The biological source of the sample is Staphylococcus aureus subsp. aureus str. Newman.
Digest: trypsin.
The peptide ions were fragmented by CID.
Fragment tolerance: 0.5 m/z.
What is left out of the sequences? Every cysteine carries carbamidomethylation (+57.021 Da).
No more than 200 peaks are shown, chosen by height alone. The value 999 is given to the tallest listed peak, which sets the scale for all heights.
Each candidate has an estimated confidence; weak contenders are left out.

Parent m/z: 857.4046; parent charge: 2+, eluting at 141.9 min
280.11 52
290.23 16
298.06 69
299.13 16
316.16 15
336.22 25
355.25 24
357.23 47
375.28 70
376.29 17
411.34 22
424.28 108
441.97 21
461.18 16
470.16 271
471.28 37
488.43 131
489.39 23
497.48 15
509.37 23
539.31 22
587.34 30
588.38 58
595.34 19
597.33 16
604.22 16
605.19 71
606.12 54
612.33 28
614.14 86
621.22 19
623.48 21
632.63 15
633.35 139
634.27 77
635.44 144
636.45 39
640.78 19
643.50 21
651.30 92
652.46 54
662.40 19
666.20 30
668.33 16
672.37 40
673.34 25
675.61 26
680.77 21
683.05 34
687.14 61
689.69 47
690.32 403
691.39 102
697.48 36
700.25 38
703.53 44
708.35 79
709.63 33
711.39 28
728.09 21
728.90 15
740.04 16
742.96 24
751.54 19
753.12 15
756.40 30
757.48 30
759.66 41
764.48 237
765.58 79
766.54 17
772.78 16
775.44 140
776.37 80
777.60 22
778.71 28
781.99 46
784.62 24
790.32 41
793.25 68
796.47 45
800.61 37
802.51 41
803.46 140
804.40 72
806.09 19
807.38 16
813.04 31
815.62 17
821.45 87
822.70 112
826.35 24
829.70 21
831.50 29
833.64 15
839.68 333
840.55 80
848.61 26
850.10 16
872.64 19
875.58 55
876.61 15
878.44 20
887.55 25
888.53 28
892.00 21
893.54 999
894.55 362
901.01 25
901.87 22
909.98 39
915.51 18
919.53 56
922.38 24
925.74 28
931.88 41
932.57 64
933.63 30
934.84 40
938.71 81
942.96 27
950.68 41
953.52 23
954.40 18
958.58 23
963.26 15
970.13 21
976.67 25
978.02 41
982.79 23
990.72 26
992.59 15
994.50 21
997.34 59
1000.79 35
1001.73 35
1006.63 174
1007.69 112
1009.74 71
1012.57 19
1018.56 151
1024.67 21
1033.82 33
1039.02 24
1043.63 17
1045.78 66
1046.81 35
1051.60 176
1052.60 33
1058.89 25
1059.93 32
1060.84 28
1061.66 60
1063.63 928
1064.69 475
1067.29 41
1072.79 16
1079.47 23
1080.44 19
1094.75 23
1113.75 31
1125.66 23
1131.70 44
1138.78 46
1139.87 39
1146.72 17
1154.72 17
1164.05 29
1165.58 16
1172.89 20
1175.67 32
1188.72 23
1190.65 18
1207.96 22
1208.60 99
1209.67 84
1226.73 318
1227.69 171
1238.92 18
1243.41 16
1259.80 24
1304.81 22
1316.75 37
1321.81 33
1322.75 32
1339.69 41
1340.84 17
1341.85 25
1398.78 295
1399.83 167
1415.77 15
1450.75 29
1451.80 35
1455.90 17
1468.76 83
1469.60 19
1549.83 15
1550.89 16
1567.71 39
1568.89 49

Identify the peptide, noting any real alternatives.
EWGDYGIEEFLEVK
Posterior probability: 99%

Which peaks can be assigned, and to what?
[(375.28, "y3+ +EVK"), (488.43, "y4+ +L"), (635.44, "y5+ +F"), (764.48, "y6+ +E"), (893.54, "y7+ +E"), (1006.63, "y8+ +I"), (1063.63, "y9+ +G"), (1226.73, "y10+ +Y"), (614.14, "y10++"), (1398.78, "y12+ +GD"), (651.30, "b5+"), (708.35, "b6+ +G"), (821.45, "b7+ +I"), (1079.47, "b9+ +EE"), (1339.69, "b11+ +FL"), (1468.76, "b12+ +E"), (875.58, "y7-H2O+"), (355.25, "b3-H2O+"), (470.16, "b4-H2O+"), (633.35, "b5-H2O+"), (690.32, "b6-H2O+"), (803.46, "b7-H2O+"), (1208.60, "b10-H2O+"), (1450.75, "b12-H2O+"), (376.29, "y3+ 13C"), (489.39, "y4+ 13C"), (636.45, "y5+ 13C"), (691.39, "b6-H2O+ 13C"), (765.58, "y6+ 13C"), (804.40, "b7-H2O+ 13C"), (894.55, "y7+ 13C"), (1007.69, "y8+ 13C"), (1064.69, "y9+ 13C"), (1080.44, "b9+ 13C"), (1227.69, "y10+ 13C"), (1340.84, "b11+ 13C"), (1399.83, "y12+ 13C"), (1469.60, "b12+ 13C")]

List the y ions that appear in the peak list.
y3, y4, y5, y6, y7, y8, y9, y10 and y12.

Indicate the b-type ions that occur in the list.
b5, b6, b7, b9, b11 and b12.